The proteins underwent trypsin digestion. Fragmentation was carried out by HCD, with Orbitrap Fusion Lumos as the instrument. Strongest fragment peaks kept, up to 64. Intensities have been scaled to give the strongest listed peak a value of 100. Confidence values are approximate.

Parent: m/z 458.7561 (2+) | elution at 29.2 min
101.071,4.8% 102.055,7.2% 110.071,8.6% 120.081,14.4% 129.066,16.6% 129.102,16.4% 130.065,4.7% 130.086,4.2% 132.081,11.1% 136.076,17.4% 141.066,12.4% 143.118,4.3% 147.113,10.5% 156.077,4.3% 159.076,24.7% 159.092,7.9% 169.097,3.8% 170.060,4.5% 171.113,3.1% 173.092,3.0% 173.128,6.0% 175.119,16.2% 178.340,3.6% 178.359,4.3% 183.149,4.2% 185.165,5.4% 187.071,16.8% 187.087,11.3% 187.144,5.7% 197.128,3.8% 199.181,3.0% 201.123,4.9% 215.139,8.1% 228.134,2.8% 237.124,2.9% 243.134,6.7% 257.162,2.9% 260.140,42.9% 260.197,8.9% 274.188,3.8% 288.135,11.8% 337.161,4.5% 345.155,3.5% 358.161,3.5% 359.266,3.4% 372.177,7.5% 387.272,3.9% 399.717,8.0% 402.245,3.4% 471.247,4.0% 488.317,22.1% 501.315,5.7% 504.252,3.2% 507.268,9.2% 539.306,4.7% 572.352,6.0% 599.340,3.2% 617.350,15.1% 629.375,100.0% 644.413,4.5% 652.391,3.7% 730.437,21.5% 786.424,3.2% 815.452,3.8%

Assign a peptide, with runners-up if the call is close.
{"TWGAVNLR": 0.95}

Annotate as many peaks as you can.
- 159.092: Imm-W
- 175.119: y1
- 228.134: internal GAV
- 260.140: a2
- 288.135: b2
- 345.155: b3
- 399.717: y7-17^2+
- 402.245: y3
- 501.315: y4
- 572.352: y5
- 629.375: y6
- 815.452: y7